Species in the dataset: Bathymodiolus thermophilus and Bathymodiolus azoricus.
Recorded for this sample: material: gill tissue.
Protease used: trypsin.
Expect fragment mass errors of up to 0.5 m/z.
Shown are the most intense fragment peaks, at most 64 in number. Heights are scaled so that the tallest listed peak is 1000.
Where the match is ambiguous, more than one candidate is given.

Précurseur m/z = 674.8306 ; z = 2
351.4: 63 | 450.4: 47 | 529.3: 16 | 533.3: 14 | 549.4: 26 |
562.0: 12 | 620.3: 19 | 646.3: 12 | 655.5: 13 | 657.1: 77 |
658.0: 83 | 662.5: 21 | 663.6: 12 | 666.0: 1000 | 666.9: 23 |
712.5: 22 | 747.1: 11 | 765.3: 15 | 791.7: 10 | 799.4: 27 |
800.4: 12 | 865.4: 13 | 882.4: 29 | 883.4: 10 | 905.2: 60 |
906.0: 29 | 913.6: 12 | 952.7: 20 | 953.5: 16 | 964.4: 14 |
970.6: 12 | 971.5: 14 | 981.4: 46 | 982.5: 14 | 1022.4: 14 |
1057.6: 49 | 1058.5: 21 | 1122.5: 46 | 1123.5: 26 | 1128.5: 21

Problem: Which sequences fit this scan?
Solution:
1) QYSGNSYVVFGK (prob. 0.99)

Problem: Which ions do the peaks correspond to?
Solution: {"y4": 450.4, "y5 +V": 549.4, "y6 +Y": 712.5, "y7 +S": 799.4, "y10 +SGN": 1057.6, "y9-H2O": 952.7, "b8-NH3": 882.4, "b9-NH3": 981.4, "b10-NH3": 1128.5, "prec-H2O++": 666.0, "b8-NH3 13C": 883.4, "b9-NH3 13C": 982.5, "y10 13C": 1058.5}

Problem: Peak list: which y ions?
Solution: y4, y5, y6, y7 and y10.